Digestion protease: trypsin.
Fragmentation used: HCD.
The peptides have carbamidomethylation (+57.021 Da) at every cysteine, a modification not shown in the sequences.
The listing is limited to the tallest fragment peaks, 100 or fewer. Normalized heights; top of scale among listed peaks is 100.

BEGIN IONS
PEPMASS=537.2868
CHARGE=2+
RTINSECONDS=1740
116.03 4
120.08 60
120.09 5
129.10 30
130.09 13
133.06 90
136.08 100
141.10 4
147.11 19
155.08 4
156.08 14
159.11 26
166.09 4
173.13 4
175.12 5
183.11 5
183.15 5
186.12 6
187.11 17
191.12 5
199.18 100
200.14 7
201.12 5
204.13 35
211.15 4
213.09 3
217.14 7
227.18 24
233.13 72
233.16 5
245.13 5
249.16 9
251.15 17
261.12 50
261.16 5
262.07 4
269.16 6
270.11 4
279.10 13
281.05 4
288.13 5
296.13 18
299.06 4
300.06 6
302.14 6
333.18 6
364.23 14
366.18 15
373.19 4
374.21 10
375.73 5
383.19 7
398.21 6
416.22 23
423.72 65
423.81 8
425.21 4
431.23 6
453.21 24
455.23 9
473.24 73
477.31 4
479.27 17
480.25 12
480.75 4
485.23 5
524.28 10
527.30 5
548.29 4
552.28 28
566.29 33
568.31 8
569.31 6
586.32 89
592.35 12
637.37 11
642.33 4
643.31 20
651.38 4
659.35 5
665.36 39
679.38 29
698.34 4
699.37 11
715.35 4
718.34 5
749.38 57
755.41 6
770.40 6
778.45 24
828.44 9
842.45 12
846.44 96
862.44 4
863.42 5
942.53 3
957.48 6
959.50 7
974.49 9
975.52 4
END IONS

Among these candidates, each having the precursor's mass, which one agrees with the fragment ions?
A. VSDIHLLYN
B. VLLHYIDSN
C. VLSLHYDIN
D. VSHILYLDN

A.

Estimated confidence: high, 99%
Matched peaks: imm(Y) = 136.08, y1 = 133.06, b6 = 665.36, b5 = 552.28, a2 = 159.11, int. SDIH = 453.21, b7 = 778.45, y2 = 296.13, int. DIHL = 479.27, b2 = 187.11, int. DIH = 366.18, int. IHL = 364.23, y2-17 = 279.10, a6 = 637.37, a5 = 524.28, y8 = 974.49, y8-17 = 957.48, b6^2 = 333.18, b3 = 302.14, y6-17 = 755.41, int. HLLY = 527.30, y5 = 659.35, y5-17 = 642.33, y1-17 = 116.03